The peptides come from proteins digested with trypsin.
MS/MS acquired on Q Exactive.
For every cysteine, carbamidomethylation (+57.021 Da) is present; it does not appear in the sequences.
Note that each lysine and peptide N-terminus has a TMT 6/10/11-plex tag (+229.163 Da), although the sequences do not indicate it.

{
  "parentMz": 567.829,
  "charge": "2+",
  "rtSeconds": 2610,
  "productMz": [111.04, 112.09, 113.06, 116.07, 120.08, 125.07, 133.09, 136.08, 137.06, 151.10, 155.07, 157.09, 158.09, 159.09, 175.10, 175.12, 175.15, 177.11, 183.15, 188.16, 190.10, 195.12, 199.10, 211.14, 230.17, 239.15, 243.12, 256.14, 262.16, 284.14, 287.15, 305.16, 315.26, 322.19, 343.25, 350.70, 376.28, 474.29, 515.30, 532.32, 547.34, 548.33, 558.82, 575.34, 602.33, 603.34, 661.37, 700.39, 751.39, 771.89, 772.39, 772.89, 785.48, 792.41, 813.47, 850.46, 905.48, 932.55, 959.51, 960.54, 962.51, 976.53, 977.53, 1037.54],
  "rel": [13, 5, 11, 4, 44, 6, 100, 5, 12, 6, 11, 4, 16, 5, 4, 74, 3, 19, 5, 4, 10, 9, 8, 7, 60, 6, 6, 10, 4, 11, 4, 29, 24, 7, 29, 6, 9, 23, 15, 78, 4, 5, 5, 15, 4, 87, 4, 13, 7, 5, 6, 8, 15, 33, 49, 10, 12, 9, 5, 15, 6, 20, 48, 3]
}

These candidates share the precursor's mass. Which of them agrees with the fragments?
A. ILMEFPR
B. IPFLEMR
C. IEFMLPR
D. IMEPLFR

D.

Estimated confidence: confident, 99%
Annotated peaks:
y1	175.12
y2	322.19
y4	532.32
y5	661.37
y6	792.41
b1	343.25
b2	474.29
b3	603.34
b4	700.39
b5	813.47
b6	960.54
y1-NH3	158.09
y2-NH3	305.16
y4-NH3	515.30
a1	315.26
a3	575.34
a5	785.48
a6	932.55
prec-H2O 2+	558.82
internal PL-CO	183.15
internal PL	211.14
imm R-NH3	112.09
imm F	120.08
cleaved tag	230.17